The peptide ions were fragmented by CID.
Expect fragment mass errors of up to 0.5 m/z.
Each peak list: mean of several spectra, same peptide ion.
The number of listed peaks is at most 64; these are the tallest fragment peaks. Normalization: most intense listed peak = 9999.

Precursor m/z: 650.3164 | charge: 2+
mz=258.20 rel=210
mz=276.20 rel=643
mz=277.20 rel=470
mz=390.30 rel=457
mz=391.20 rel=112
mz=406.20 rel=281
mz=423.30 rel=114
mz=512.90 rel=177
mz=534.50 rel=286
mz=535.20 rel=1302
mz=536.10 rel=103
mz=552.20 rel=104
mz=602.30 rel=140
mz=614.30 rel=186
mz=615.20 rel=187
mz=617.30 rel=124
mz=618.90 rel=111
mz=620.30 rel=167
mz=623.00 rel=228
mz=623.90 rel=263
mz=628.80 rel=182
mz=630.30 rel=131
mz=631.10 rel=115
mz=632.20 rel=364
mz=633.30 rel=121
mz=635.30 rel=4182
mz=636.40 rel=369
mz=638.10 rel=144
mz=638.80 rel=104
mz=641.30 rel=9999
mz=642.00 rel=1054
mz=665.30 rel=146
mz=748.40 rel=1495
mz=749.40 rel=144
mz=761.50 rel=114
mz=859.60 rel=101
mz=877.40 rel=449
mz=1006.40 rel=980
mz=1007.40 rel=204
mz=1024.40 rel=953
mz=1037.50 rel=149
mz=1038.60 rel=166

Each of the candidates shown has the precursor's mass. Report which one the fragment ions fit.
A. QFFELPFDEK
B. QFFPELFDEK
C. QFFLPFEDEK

A - QFFELPFDEK. Matching b and y ions: 10 for A, 7 for B and 8 for C.

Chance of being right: 99%
Annotation:
* 406.20 = b3-NH3
* 535.20 = b4-NH3
* 536.10 = b4-NH3 isotope
* 635.30 = y5
* 636.40 = y5 isotope
* 641.30 = parent-H2O²⁺
* 665.30 = b5
* 748.40 = y6
* 749.40 = y6 isotope
* 877.40 = y7
* 1006.40 = b8-H2O or y8-H2O
* 1024.40 = y8 or b8